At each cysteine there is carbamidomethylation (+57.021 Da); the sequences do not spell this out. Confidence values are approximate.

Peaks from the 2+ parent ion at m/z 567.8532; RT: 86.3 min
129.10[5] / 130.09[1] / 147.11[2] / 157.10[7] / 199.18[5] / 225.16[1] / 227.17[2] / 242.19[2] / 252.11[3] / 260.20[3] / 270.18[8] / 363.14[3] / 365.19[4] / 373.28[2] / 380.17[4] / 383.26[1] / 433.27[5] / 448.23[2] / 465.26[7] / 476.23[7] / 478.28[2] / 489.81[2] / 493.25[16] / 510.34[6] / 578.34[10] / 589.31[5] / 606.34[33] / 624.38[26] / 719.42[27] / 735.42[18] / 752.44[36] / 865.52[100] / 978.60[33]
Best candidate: [+43.0058]-LILQNHILK
Reliability: fairly confident
Close rivals: none found
Modified residues: carbamylation on the N-terminus
Chemical formula: C52H91N15O13
Error: -0.2 ppm
Matched intensity: 76%
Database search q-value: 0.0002
From protein: Periostin (POSTN, Q15063)
Position in protein: 427-435
Protein's organism: Homo sapiens
Order not shown by the fragments: none
Marked peaks: 147.11 -> y1+; 260.20 -> y2+; 373.28 -> y3+; 510.34 -> y4+; 624.38 -> y5+; 752.44 -> y6+; 865.52 -> y7+; 433.27 -> y7++; 978.60 -> y8+; 489.81 -> y8++; 157.10 -> b1+; 270.18 -> b2+; 383.26 -> b3+; 130.09 -> y1-NH3+; 735.42 -> y6-NH3+; 129.10 -> a1+; 242.19 -> a2+; 199.18 -> int. IL-CO; 227.17 -> int. IL; 252.11 -> int. NH; 365.19 -> int. NHI; 380.17 -> int. QNH; 478.28 -> int. NHIL; 493.25 -> int. LQNH

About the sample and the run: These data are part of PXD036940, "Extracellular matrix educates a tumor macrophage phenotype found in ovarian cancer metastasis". The analysed material came from Homo sapiens. The sample: clinical group: ovarian cancer metastasis; extract: ECM enrichment, urea solubilization, trypsin digest. Proteolysis: trypsin. MS used: Q Exactive.